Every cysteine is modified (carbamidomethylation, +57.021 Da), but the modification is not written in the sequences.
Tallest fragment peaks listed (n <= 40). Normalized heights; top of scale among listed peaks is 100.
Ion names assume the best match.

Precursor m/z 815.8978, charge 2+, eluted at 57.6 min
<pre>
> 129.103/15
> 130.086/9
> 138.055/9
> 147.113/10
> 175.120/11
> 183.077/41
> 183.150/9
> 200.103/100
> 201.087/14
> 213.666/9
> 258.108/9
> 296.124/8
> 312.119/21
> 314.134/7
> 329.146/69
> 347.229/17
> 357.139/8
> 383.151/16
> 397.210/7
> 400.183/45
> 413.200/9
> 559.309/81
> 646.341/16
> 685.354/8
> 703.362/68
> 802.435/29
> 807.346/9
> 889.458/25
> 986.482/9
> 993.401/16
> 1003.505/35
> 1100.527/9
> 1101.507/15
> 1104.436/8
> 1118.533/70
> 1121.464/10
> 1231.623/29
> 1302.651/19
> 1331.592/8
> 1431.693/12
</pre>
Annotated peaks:
- 147.113: y1
- 347.229: y3
- 559.309: y5
- 646.341: y6
- 703.362: y7
- 802.435: y8
- 889.458: y9
- 1003.505: y10
- 1118.533: y11
- 1231.623: y12
- 1302.651: y13
- 1431.693: y14
- 200.103: b2
- 329.146: b3
- 400.183: b4
- 129.103: y1-H2O
- 130.086: y1-NH3
- 685.354: y7-H2O
- 986.482: y10-NH3
- 1100.527: y11-H2O
- 1101.507: y11-NH3
- 183.077: b2-NH3
- 312.119: b3-NH3
- 201.087: internal EA
- 258.108: internal QE
- 296.124: internal PDT-H2O
- 314.134: internal PDT
- 357.139: internal GSPD
- 413.200: internal PDTV
Candidate sequences:
1. AQEAIDNSVGSPDTVK: 99%
Theoretical neutral mass: 1629.7846 Da
Bonds covered: 12 of 15
Measured neutral mass: 1629.781 Da
Order not shown by the fragments: A1-Q2, P12-D13, T14-V15

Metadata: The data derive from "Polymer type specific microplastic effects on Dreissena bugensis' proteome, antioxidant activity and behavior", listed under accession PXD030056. Species sampled: Dreissena rostriformis bugensis. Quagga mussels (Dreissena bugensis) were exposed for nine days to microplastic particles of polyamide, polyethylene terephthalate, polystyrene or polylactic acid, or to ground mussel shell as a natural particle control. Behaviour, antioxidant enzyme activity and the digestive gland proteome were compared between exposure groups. Experimental condition: material: digestive gland. Peptides were produced with trypsin as the protease. For these measurements the instrument was Q Exactive HF-X.